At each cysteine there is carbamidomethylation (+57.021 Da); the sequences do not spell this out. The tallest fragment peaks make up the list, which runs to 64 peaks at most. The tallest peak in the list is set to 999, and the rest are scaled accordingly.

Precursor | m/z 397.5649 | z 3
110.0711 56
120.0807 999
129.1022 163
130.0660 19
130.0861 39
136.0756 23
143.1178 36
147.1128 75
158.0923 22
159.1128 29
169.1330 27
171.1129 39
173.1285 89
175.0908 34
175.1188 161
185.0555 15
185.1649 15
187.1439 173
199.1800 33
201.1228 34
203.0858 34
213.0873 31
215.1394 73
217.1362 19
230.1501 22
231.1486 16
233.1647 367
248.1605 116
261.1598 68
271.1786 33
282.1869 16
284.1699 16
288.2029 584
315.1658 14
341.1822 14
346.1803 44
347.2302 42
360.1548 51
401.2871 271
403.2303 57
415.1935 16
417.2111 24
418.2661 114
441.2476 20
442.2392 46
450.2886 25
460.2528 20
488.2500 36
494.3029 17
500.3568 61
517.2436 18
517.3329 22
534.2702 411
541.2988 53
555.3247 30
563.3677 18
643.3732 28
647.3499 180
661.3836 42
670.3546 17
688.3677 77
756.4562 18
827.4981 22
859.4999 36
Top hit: TLMALGSVAVTK
Probability: 0.99
Mods: none
Monoisotopic mass: 1189.6740 Da
Precursor error: -1.0 ppm
Bond coverage: 9 of 11
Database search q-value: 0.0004
Precursor neutral mass: 1189.673 Da
Residues whose order the peaks leave open: T1-L2, G6-S7
Peak annotations: 129.10: y1-H2O; 130.09: y1-NH3; 147.11: y1; 187.14: a2; 201.12: y4-NH3^2; 215.14: b2; 230.15: y2-H2O; 248.16: y2; 346.18: b3; 347.23: y3; 417.21: b4; 418.27: y4; 517.33: y5; 643.37: y7-H2O; 661.38: y7; 756.46: y8-H2O; 827.50: y9-H2O

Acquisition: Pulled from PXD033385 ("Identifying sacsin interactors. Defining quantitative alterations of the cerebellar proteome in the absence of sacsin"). Organisms in this study: Homo sapiens and Mus musculus. The sample: strain: C57BL/6; material: cerebellum; genotype: Sacs knockout; extract: whole tissue lysate (8 M urea); method: Orbitrap Exploris 480. Digestion enzyme: trypsin. Fragmentation was carried out by HCD.